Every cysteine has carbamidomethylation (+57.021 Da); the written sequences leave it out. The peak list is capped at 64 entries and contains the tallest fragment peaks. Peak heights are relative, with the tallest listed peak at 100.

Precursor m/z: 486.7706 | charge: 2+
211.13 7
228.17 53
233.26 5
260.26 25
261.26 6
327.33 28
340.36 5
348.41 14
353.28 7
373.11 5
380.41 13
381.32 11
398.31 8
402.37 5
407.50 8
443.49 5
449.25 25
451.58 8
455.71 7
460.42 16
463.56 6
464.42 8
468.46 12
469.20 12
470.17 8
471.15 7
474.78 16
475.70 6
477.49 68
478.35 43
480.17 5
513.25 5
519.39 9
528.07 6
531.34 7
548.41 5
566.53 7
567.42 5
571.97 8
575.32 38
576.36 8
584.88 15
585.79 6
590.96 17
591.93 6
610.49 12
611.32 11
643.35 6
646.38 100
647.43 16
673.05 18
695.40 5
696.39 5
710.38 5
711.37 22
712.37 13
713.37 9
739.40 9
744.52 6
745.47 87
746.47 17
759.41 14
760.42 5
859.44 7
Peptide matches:
* LNVADAEIK (0.99)
Modifications: none; Formula: C42H73N11O15; Theoretical neutral mass: 971.5288 Da; Precursor error: -2.2 ppm; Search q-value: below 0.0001; Neutral mass: 971.527 Da; Order not shown by the fragments: A6-E7, I8-K9
Peak annotations:
211.13 7 b2-NH3
228.17 53 b2
233.26 5 ?
260.26 25 y2
261.26 6 ?
327.33 28 b3
340.36 5 ?
348.41 14 ?
353.28 7 ?
373.11 5 ?
380.41 13 ?
381.32 11 ?
398.31 8 b4
402.37 5 ?
407.50 8 ?
443.49 5 ?
449.25 25 ?
451.58 8 ?
455.71 7 ?
460.42 16 y4
463.56 6 ?
464.42 8 ?
468.46 12 ?
469.20 12 ?
470.17 8 ?
471.15 7 ?
474.78 16 ?
475.70 6 ?
477.49 68 parent-H2O++
478.35 43 ?
480.17 5 ?
513.25 5 b5
519.39 9 ?
528.07 6 ?
531.34 7 ?
548.41 5 ?
566.53 7 ?
567.42 5 ?
571.97 8 ?
575.32 38 y5
576.36 8 y5 iso1
584.88 15 ?
585.79 6 ?
590.96 17 ?
591.93 6 ?
610.49 12 ?
611.32 11 ?
643.35 6 ?
646.38 100 y6
647.43 16 y6 iso1
673.05 18 ?
695.40 5 b7-H2O
696.39 5 b7-NH3
710.38 5 ?
711.37 22 ?
712.37 13 ?
713.37 9 ?
739.40 9 ?
744.52 6 ?
745.47 87 y7
746.47 17 y7 iso1
759.41 14 ?
760.42 5 ?
859.44 7 y8

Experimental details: Sampled organism(s): Magallana gigas. Recorded for this sample: material: gill mitochondria; extract: phosphoprotein-enriched mitochondrial proteins. Digestion enzyme: trypsin. Expect fragment mass errors of up to 0.5 m/z.